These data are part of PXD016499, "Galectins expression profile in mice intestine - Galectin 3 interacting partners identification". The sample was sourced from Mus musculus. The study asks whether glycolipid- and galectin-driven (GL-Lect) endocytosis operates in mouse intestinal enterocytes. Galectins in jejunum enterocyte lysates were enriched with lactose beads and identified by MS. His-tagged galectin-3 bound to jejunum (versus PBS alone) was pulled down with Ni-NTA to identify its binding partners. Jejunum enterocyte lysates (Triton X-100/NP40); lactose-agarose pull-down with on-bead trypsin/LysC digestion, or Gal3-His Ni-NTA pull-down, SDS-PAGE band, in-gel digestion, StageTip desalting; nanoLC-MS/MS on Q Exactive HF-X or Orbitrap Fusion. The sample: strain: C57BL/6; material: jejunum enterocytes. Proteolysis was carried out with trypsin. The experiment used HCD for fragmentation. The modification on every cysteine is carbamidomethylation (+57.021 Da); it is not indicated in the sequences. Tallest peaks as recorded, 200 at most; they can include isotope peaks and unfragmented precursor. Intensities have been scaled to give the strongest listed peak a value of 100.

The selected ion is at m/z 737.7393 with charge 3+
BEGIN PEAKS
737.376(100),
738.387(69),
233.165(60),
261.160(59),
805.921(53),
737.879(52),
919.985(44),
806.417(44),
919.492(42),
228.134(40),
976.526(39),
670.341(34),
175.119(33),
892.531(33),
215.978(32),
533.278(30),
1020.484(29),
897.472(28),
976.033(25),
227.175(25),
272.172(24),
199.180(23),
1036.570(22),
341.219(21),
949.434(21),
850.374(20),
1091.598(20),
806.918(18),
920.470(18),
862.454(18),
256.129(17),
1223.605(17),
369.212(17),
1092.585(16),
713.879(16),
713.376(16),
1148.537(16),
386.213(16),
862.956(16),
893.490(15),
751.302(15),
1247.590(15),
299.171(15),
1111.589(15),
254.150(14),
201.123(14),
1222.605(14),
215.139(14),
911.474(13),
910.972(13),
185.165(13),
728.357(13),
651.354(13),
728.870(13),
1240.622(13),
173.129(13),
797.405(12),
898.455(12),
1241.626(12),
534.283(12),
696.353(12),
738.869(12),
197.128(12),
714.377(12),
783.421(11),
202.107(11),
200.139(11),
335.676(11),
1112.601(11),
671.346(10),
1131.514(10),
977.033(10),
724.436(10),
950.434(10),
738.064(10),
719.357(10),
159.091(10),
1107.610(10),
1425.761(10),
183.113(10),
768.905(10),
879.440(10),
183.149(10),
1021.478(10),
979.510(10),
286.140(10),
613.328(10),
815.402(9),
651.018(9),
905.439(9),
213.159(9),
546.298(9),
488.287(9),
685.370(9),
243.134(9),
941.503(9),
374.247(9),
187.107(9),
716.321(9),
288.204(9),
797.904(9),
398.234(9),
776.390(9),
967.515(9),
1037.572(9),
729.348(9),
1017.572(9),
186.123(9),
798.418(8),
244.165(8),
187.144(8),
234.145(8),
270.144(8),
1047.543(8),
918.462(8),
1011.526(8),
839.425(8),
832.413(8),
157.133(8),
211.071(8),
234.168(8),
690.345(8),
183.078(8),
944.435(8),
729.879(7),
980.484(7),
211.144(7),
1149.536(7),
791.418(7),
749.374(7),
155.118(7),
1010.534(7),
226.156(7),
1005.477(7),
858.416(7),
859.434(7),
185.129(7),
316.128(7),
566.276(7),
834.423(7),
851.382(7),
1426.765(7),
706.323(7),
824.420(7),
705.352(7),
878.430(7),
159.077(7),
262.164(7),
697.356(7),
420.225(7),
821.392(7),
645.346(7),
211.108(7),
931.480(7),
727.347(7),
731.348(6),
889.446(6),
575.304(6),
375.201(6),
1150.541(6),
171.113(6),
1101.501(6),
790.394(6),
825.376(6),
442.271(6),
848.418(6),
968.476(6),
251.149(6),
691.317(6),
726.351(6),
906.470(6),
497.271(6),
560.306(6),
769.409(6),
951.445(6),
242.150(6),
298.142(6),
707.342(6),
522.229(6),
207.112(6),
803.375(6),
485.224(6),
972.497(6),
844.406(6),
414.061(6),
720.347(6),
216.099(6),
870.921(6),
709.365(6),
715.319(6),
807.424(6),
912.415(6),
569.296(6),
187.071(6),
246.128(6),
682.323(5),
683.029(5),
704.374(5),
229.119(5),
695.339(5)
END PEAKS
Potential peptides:
1. FLINLGQGKETLNLHFNPR 99%
Precursor error: +0.0 ppm
Share of listed intensity explained: 34%
Bonds covered: 15 of 18
Protein match: Galectin-2 (Lgals2, Q9CQW5)
Protein positions: 31-49
Precursor neutral mass: 2210.196 Da
Peaks accounted for: 175.12 y1, 233.17 a2, 234.17 a2 iso1, 261.16 b2, 262.16 b2 iso1, 272.17 y2, 299.17 int. LGQ, 335.68 y5²⁺, 341.22 int. LIN, 374.25 b3, 386.21 y3, 488.29 b4, 497.27 y8-NH3²⁺, 533.28 y4, 534.28 y4 iso1, 613.33 y16³⁺, 651.02 y17³⁺, 651.35 y17³⁺ iso1, 670.34 y5, 671.35 y5 iso1, 704.37 y12-H2O²⁺, 713.38 y12²⁺, 713.88 y12²⁺ iso1, 714.38 y12²⁺ iso2, 768.91 y13-NH3²⁺, 769.41 y13-NH3²⁺ iso1, 783.42 y6, 797.41 y14-NH3²⁺, 797.90 y14-NH3²⁺ iso1, 805.92 y14²⁺, 806.42 y14²⁺ iso1, 806.92 y14²⁺ iso2, 807.42 y14²⁺ iso3, 862.45 y15²⁺, 862.96 y15²⁺ iso1, 897.47 y7, 910.97 y16-NH3²⁺, 911.47 y16-NH3²⁺ iso1, 919.49 y16²⁺, 967.52 y17-NH3²⁺, 976.03 y17²⁺, 1010.53 y8, 1111.59 y9, 1112.60 y9 iso1, 1223.61 y10-NH3, 1240.62 y10, 1241.63 y10 iso1, 1425.76 y12, 1426.77 y12 iso1